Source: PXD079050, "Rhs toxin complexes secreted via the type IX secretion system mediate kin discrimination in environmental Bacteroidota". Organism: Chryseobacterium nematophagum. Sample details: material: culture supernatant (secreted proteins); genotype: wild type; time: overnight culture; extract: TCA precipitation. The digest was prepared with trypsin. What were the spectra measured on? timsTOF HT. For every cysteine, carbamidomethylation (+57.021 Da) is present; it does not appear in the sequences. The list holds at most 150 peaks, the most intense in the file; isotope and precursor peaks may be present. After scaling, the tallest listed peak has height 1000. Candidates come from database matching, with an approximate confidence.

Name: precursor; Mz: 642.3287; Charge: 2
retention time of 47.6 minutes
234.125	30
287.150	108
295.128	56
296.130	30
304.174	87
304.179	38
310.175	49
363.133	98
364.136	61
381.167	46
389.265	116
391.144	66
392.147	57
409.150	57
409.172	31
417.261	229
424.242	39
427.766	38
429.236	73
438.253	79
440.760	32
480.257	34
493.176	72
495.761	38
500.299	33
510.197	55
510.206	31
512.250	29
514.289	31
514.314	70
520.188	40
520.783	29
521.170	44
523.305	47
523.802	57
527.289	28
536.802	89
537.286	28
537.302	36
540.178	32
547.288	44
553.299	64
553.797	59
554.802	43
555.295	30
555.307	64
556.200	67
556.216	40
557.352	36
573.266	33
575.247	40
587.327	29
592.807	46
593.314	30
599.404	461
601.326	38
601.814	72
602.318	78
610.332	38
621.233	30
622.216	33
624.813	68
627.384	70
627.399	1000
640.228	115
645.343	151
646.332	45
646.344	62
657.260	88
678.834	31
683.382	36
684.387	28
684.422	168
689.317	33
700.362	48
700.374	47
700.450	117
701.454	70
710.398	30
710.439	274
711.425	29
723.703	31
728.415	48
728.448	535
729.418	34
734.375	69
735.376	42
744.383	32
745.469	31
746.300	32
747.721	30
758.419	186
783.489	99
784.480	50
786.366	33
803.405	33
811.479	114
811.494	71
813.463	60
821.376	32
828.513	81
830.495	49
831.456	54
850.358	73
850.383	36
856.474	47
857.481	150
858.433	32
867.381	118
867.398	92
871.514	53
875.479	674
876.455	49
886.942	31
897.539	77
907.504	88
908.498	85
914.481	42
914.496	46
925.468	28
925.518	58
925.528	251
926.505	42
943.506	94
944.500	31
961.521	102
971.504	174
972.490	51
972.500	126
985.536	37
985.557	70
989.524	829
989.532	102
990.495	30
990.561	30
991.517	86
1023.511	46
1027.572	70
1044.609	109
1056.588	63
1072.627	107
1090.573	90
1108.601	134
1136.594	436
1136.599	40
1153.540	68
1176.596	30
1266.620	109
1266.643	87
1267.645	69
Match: FRLPLTM[Oxidation]NFE
P(correct): 98%
Not ruled out: none
Mods: oxidation on M7
Formula: C59H90N14O16S
Intensity explained: 51%
Precursor neutral mass: 1282.643 Da
Order taken from the database: F1-R2
Explained peaks: b5 627.399, b8 989.524, b7 875.479, b6 728.448, a5 599.404, b9 1136.594, b6-H2O 710.439, b8-CH4SO 925.528, b3 417.261, b8-H2O 971.504, b7-H2O 857.481, a9 1108.601, b8-H2O 13C 972.500, a6 700.450, a3 389.265, y5-NH3 640.228, b7-CH4SO 811.479, b2-NH3 287.150, TM[Oxidation]N internal 363.133, y7 867.398, y5 657.260, y7-NH3 850.358, b7-H2O++ 429.236, a6 13C 701.454, b4 514.314, y4 556.200, y2 295.128, b8-NH3 972.490, prec-CH4SO++ 610.332, b2 304.179, y3 409.172, TM[Oxidation]NF internal 510.206, b6-NH3 711.425